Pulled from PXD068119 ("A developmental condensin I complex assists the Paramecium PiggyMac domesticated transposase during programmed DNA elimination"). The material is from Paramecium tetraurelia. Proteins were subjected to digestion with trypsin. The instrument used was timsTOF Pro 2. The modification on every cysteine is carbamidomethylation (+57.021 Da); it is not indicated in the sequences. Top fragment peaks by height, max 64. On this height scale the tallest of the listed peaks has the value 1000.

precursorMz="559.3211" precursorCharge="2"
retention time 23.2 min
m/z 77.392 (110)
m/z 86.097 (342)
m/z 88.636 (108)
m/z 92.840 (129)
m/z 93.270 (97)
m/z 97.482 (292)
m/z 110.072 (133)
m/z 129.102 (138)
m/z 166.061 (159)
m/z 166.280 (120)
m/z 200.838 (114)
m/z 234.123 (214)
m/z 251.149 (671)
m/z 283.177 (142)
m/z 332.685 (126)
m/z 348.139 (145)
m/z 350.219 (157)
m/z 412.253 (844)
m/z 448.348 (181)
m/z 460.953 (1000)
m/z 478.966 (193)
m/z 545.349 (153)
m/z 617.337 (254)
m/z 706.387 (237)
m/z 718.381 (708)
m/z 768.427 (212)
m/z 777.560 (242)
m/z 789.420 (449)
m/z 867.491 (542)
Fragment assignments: {"412.253": "y4", "768.427": "y7 +NEL", "867.491": "y8 +V", "251.149": "b2 +IH", "350.219": "b3 +V", "706.387": "b6 +NEL", "129.102": "y1-H2O", "86.097": "imm(L/I)", "110.072": "imm(H)"}
Proposed sequence: IHVNELPPAK
ID confidence: 90%
Modifications: none
Calculated monoisotopic mass: 1116.6291 Da
Share of listed intensity explained: 40%
Backbone bonds with an ion: 3 of 9
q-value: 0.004